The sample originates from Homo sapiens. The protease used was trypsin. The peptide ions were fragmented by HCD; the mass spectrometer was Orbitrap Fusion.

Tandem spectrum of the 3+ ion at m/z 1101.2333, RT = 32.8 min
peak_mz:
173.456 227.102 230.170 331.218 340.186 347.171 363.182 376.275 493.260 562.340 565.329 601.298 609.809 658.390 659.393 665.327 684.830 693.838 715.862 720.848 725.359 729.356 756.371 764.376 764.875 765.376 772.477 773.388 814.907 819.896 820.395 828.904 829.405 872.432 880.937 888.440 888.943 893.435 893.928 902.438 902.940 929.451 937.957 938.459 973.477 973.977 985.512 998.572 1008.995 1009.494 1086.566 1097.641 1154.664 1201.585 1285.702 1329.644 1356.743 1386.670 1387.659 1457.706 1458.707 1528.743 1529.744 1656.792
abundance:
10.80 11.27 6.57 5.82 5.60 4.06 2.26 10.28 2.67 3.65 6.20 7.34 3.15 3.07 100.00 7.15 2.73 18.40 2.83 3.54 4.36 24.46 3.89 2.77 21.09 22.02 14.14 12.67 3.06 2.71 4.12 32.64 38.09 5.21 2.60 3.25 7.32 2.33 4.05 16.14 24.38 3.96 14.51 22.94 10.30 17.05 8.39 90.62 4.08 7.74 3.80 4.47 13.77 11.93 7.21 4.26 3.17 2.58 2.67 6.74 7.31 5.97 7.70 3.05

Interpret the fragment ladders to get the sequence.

A neutral mass of 3300.678 Da follows from the precursor at m/z 1101.2333 with charge 3+.

y series, read from the C-terminus, starting from water plus a proton (19.018):
y1 376.275: +357.257 = K(+229.16)
y 562.340: +186.065 = a mass that would fit W, or A + D, or E + G
y 659.393: +97.053 = P
y 772.477: +113.084 = L/I
y 998.572: +226.095 = a mass that would fit E + P
y 1097.641: +99.069 = V
y 1154.664: +57.023 = G
y 1285.702: +131.038 = M
y 1356.743: +71.041 = A
Difference between MH+ and the last y ion: 1944.94 = a gap, not read here

b series, N-terminal end first, starting from the mass of a proton (1.007):
b1 331.218: +330.211 = T with the terminal +229.16
b3 565.329: +234.111 = a mass that would fit A + Y, or F + S, or H + P
b4 725.359: +160.030 = C(+57.02)
b5 872.432: +147.073 = F
b6 985.512: +113.080 = L/I
b7 1086.566: +101.054 = T
b8 1201.585: +115.019 = D
b9 1329.644: +128.059 = Q
b10 1386.670: +57.026 = G
b11 1457.706: +71.036 = A
b12 1528.743: +71.037 = A
b13 1656.792: +128.049 = Q

Between the cleavages of b 1656.792 and y 1356.743, by the precursor mass: 289.16 = a gap, not read here

Reading, N- to C-terminus: [TMT6plex]-T<gap 234.111>C[Carbamidomethyl]FLTDQGAAQ<gap 289.16>AMGV<gap 226.095>LP<gap 186.065>K[TMT6plex] (unresolved stretches are given as masses). Mass does not tell L from I, so L stands for either.

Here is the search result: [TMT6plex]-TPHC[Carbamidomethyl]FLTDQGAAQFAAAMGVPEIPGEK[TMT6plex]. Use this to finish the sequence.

- PH: calculated 234.112, observed 234.111
- FAA: calculated 289.143, observed 289.16
- PE: calculated 226.095, observed 226.095
- GE: calculated 186.064, observed 186.065
Calculated mass 3300.668 Da; observed 3300.678 Da.

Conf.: almost certain
Fragment ions: {"int PE": 227.102, "whole tag": 230.170, "b1": 331.218, "int PEI": 340.186, "int AQF": 347.171, "b4^2": 363.182, "y1": 376.275, "b6^2": 493.260, "y3": 562.340, "b3": 565.329, "b8^2": 601.298, "y4": 659.393, "b9^2": 665.327, "b10-18^2": 684.830, "b10^2": 693.838, "b11-17^2": 720.848, "b4": 725.359, "b11^2": 729.356, "b12^2": 764.875, "b12^2+i": 765.376, "y5": 772.477, "b13-18^2": 819.896, "b13-17^2": 820.395, "b13^2": 828.904, "b13^2+i": 829.405, "b5": 872.432, "b14-18^2": 893.435, "b14-17^2": 893.928, "b14^2": 902.438, "b14^2+i": 902.940, "b15-17^2": 929.451, "b15^2": 937.957, "b15^2+i": 938.459, "b16^2": 973.477, "b16^2+i": 973.977, "b6": 985.512, "y7": 998.572, "b17^2": 1008.995, "b17^2+i": 1009.494, "b7": 1086.566, "y8": 1097.641, "y9": 1154.664, "b8": 1201.585, "y10": 1285.702, "b9": 1329.644, "y11": 1356.743, "b10": 1386.670, "b11": 1457.706, "b11+i": 1458.707, "b12": 1528.743, "b12+i": 1529.744, "b13": 1656.792}